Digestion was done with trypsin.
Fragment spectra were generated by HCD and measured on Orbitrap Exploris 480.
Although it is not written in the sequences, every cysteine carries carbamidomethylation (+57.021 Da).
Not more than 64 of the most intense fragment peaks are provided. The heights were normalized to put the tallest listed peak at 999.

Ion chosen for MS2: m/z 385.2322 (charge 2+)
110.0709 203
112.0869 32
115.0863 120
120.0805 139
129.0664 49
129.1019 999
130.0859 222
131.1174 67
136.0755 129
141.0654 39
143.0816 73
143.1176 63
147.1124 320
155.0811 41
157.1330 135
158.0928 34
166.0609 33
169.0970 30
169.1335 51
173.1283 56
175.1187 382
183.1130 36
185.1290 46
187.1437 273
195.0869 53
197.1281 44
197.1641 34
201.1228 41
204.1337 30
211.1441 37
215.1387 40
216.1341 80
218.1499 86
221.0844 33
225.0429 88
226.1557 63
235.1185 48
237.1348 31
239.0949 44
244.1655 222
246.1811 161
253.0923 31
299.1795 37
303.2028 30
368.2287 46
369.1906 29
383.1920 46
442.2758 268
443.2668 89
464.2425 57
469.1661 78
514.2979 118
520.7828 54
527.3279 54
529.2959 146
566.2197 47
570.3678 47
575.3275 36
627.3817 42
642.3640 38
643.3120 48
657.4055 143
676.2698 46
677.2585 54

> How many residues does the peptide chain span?
A total of 9 residues.

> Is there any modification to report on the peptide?
No reportable modification.

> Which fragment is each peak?
* 147.1124 = y1
* 244.1655 = y2
* 514.2979 = y6
* 627.3817 = y7
* 143.0816 = b2
* 129.1019 = y1-H2O
* 130.0859 = y1-NH3
* 226.1557 = y2-H2O
* 115.0863 = a2

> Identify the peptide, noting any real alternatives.
1. AAIAAGAPK (confidence 0.98)

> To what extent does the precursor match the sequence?
Calculated m/z: 385.2320; error: +0.6 ppm.

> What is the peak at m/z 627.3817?
You are looking at y7 at m/z 627.3817, which corresponds to the last 7 residues (IAAGAPK), charge 1+.